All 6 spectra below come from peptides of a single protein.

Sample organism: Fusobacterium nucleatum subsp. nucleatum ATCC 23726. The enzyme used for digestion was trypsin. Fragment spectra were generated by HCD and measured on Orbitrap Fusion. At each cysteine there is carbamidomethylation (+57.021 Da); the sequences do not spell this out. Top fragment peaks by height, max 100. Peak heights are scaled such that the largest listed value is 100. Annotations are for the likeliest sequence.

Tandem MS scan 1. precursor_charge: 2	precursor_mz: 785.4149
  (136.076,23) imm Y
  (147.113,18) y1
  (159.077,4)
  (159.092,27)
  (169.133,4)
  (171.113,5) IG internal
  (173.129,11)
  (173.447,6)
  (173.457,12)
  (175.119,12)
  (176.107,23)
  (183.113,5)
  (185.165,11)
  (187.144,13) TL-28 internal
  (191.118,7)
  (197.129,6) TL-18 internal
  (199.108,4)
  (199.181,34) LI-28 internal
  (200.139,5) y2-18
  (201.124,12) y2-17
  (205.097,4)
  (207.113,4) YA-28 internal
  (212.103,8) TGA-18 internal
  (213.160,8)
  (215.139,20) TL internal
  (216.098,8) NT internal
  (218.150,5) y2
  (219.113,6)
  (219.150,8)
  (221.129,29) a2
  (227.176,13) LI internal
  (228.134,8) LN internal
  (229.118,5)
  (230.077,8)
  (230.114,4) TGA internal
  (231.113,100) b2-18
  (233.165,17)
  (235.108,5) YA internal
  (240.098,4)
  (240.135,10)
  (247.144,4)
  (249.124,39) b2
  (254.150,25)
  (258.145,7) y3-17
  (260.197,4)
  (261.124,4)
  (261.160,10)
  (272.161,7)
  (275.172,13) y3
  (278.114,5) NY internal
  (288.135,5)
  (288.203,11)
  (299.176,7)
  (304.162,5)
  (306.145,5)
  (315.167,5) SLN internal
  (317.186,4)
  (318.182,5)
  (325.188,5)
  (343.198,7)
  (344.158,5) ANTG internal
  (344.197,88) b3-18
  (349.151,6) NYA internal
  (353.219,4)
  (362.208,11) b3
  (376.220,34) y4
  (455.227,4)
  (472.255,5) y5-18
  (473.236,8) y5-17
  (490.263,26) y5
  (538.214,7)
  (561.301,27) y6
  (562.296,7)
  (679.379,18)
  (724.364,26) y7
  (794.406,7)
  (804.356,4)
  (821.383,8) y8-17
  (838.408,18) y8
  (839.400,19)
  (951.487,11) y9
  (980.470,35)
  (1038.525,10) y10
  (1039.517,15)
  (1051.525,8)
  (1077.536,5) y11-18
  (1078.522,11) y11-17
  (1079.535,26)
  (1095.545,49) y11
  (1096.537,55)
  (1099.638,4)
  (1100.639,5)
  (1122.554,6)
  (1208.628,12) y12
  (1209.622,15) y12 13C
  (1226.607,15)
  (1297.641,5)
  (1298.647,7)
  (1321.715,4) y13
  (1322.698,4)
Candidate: FTLIGSLNYANTGAK
Estimated probability: 0.99
Likely also present: GTIAFVGEDYVEIR [z=2] - b2 159.077, y1 175.119, b3 272.161, y2 288.203, b4 343.198, y5 679.379, y6 794.406, y8 980.470, y9 1079.535, y10 1226.607, y11 1297.641

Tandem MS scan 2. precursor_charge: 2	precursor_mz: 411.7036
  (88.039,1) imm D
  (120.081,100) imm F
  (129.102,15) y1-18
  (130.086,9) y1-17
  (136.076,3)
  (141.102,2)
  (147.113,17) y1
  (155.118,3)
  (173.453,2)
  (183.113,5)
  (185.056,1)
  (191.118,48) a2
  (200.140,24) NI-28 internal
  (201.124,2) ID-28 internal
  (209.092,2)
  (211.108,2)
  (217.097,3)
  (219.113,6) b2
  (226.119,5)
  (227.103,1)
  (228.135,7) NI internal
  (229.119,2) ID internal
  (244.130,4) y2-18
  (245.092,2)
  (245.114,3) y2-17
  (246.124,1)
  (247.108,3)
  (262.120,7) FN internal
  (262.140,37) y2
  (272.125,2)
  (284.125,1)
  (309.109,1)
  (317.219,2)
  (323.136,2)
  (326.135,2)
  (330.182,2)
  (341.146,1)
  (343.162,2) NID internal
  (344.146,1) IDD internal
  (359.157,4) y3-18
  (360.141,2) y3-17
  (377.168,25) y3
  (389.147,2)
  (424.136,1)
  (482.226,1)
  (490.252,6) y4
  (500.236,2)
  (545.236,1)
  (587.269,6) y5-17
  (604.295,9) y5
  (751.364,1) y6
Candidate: AFNIDDK
Estimated probability: 0.99

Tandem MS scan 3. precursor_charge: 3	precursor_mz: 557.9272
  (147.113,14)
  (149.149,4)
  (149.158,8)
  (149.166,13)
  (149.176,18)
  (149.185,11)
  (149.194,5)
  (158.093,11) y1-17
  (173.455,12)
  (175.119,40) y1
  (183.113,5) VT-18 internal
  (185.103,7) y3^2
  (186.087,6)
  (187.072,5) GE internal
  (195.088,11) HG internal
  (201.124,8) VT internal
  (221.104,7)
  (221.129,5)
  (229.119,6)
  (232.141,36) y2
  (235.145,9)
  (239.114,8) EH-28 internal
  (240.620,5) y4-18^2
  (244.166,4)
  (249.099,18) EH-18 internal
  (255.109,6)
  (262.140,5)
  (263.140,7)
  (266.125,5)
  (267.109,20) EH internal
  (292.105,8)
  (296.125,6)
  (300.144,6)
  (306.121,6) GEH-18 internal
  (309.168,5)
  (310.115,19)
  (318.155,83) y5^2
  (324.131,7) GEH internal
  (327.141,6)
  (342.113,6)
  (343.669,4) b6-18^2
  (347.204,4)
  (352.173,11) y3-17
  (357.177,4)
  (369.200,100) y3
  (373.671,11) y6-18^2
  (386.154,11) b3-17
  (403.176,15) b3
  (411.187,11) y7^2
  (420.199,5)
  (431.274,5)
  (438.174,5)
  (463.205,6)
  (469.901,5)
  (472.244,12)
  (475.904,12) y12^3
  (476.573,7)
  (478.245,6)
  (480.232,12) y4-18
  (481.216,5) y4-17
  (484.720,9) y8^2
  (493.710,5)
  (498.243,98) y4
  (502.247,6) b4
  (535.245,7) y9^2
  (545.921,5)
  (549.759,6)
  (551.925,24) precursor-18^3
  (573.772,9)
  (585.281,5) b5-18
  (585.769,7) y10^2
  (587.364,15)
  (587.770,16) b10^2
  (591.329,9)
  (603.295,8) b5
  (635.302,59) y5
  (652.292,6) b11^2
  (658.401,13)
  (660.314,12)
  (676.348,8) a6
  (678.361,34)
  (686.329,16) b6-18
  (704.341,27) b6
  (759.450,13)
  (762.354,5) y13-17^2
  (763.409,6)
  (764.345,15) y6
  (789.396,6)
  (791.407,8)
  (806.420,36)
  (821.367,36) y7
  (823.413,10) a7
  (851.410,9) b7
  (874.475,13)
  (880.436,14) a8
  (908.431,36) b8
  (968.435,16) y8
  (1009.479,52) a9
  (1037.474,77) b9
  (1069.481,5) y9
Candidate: MDRVTTFGEHEHGR
Estimated probability: 0.99
Likely also present: DGHQSLMATR [z=2] - b3 310.115, y3 347.204, b4 438.174, y4 478.245, y5 591.329, y6 678.361, y7 806.420

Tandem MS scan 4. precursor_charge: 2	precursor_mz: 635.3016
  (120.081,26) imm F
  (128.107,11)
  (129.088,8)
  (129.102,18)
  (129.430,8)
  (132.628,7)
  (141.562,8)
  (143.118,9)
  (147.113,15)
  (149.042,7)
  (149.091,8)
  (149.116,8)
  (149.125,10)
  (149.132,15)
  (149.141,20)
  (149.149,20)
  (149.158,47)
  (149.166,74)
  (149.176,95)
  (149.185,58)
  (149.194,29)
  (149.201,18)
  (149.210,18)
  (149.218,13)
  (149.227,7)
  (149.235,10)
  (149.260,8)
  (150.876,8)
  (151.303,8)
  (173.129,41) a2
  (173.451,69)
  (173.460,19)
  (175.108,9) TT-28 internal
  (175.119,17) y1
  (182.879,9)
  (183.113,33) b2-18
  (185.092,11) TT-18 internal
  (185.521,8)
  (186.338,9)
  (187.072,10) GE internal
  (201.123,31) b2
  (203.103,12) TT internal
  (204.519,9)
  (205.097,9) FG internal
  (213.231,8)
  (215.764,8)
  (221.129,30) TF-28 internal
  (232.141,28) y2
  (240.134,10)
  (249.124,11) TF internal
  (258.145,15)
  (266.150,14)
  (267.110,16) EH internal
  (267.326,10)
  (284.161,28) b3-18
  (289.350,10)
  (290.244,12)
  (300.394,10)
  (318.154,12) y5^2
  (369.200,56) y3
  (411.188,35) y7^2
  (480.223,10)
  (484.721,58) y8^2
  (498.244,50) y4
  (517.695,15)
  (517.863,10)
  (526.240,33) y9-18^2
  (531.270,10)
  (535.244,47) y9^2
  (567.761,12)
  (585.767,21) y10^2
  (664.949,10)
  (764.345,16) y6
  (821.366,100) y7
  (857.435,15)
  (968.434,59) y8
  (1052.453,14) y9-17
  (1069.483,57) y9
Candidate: VTTFGEHEHGR
Estimated probability: 0.99

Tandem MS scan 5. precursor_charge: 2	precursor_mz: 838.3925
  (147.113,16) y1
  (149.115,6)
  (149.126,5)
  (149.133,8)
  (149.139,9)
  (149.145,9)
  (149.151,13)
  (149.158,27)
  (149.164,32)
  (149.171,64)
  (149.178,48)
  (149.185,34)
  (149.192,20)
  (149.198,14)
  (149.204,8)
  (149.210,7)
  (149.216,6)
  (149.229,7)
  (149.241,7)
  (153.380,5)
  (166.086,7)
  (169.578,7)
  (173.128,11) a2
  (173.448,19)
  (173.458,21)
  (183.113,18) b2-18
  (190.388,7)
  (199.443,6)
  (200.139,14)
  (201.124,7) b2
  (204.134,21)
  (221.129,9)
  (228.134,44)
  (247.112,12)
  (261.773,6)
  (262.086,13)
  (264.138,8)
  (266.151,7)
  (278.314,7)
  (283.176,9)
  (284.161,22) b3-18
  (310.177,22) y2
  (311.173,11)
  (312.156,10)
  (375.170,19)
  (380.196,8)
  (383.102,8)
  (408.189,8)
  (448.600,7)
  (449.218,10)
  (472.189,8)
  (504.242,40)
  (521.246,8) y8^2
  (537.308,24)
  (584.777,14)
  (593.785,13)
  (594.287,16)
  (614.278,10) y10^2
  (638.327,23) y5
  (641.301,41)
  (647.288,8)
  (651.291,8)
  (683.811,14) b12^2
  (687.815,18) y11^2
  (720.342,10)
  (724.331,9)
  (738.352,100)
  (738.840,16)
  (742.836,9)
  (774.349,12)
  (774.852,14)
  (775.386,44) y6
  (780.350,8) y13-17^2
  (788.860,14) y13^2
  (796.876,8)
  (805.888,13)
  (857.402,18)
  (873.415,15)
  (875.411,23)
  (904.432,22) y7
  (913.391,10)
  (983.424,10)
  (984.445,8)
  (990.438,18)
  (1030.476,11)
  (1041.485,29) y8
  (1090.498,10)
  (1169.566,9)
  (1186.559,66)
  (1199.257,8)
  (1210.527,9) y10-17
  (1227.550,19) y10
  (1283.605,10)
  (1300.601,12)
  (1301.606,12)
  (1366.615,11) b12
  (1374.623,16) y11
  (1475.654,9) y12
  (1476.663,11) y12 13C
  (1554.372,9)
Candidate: VTTFGEHEHGRDYK
Estimated probability: 0.99

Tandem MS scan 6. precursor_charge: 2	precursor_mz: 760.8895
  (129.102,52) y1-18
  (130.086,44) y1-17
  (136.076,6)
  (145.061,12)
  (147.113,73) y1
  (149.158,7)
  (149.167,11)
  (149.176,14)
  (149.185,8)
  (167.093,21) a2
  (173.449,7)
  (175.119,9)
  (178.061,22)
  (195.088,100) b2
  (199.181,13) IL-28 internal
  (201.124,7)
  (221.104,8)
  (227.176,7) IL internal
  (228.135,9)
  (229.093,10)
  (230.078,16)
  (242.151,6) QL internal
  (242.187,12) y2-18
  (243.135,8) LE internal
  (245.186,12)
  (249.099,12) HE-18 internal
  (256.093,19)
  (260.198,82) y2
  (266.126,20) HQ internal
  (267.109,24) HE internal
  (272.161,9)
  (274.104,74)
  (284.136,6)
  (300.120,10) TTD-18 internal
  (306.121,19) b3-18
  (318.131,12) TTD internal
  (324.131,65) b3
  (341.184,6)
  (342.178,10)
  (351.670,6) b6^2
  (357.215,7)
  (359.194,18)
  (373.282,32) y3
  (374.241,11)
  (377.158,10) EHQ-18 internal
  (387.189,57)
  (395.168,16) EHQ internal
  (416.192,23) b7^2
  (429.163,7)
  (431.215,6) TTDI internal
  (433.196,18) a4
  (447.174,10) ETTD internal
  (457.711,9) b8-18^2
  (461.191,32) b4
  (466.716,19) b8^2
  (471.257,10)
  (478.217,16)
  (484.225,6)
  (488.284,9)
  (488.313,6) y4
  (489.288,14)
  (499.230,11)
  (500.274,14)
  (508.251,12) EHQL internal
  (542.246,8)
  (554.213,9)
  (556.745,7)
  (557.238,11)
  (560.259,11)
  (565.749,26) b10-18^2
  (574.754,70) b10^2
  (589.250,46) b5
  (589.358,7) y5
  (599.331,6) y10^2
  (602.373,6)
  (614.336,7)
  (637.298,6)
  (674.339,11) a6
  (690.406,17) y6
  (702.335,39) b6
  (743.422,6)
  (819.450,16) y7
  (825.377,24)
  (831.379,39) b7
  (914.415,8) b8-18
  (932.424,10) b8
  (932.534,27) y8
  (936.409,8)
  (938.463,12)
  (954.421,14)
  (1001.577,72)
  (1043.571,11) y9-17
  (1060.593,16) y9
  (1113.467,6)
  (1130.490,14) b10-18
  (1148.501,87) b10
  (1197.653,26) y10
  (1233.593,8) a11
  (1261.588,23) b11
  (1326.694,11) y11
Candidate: GHEHQLETTDILK
Estimated probability: 0.99

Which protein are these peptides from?
Outer membrane protein transport protein, Ompp1/FadL/TodX family (HMPREF0397_0080, D5RA45).

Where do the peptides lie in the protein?
AFNIDDK (159-165), GHEHQLETTDILK (297-309), MDRVTTFGEHEHGR (363-376), VTTFGEHEHGR (366-376), VTTFGEHEHGRDYK (366-379), FTLIGSLNYANTGAK (396-410).

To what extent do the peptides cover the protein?
11% of the protein: 52 of 483 residues.